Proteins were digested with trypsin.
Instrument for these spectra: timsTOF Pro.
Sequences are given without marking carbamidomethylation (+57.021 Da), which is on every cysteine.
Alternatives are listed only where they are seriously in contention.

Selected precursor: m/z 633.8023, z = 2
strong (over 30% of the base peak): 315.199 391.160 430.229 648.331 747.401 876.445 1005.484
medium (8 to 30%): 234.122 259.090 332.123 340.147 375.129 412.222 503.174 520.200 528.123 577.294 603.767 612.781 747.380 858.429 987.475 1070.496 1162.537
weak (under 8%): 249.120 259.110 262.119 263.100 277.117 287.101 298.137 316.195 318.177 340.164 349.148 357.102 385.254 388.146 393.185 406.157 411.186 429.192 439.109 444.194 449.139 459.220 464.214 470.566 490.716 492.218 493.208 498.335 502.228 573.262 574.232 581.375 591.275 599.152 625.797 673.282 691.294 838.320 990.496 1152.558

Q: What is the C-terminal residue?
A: It is lysine (K).

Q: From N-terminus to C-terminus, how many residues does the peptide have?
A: Number of residues: 11.

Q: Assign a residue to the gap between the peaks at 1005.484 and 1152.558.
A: The step is 147.074; phenylalanine (F) has residue mass 147.068 and matches it.

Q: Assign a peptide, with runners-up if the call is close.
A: NFEEVAFDPAK
Confidence: 99%

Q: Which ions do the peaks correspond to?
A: {"234.122": "a2", "259.090": "int EE", "262.119": "b2", "263.100": "int FD", "277.117": "int FE", "315.199": "y3", "318.177": "int VAF", "388.146": "int FEE-H2O", "391.160": "b3", "406.157": "int FEE", "412.222": "y4-H2O", "430.229": "y4", "503.174": "b4-NH3", "520.200": "b4", "577.294": "y5", "648.331": "y6", "673.282": "b6-NH3", "747.401": "y7", "858.429": "y8-H2O", "876.445": "y8", "987.475": "y9-H2O", "1005.484": "y9", "1152.558": "y10"}

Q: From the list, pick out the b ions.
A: b2, b3 and b4.

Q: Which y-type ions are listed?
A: y3, y4, y5, y6, y7, y8, y9 and y10.

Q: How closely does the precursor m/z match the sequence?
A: The error is -2.2 ppm relative to the theoretical m/z of 633.8037.